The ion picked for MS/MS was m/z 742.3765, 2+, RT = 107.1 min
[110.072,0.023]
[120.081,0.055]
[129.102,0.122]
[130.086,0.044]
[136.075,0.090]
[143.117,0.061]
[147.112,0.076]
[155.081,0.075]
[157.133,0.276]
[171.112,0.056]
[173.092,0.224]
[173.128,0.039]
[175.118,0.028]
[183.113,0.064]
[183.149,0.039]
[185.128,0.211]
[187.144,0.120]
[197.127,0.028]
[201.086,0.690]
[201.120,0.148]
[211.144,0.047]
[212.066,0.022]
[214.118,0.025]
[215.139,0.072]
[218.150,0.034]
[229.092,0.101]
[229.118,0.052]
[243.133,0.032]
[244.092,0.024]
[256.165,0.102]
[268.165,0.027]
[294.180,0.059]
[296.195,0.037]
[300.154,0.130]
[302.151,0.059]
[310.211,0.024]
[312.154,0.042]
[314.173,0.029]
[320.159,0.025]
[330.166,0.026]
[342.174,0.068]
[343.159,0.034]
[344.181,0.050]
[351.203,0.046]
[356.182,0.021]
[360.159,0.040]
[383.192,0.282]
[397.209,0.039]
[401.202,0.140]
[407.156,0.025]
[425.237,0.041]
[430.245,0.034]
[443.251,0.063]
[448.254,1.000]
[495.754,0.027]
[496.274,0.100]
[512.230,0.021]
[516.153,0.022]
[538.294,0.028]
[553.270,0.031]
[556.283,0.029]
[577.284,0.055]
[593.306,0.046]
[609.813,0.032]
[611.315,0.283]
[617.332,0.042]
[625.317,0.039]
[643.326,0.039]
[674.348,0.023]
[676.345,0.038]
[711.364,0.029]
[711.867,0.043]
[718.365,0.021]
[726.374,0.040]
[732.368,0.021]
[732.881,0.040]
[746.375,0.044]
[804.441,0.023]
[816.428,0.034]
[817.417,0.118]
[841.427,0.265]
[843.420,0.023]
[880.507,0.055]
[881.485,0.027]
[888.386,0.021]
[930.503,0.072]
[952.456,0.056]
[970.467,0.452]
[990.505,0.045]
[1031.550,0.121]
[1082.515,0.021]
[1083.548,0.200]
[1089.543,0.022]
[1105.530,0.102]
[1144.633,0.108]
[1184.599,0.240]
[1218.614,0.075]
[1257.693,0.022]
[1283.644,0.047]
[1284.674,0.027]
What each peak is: 448.254 y4, 201.086 b2, 970.467 y8, 611.315 y5, 383.192 b4-H2O, 841.427 y7, 1184.599 y10, 173.092 a2, 1083.548 y9, 401.202 b4, 300.154 b3, 129.102 y1-H2O, 187.144 TI-CO internal, 496.274 b5-H2O, 136.075 imm. Y, 147.112 y1, 155.081 PG internal, 215.139 TI internal, 443.251 EVTI internal, 302.151 PGF internal, 294.180 y2, 952.456 y8-H2O, 120.081 imm. F, 229.118 EV internal, 344.181 TIE internal, 351.203 y3, 130.086 y1-NH3, 312.154 EVT-H2O internal, 360.159 EVM internal, 625.317 b6-H2O, 643.326 b6, 430.245 y4-H2O, 243.133 IE internal, 197.127 TI-H2O internal, 330.166 EVT internal
Leading candidate: AEVTIEVMYPGFK, secure
Modifications: none
Calculated monoisotopic mass: 1482.7429 Da
Mass error: -3.0 ppm
Bond coverage: 10 of 12
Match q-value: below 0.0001
Protein match: Deacylase (BATR1942_10265, A0ABM5LYL4)
Location: 278-290
Precursor neutral mass: 1482.738 Da

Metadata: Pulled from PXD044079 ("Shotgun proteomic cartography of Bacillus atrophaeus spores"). Organism(s): Bacillus atrophaeus ATCC 9372. Recorded for this sample: strain: ATCC 9372; material: spores; extract: SDS-PAGE single band, trypsin digest. Enzymatic digestion was performed using trypsin. The instrument in this experiment was Q Exactive HF.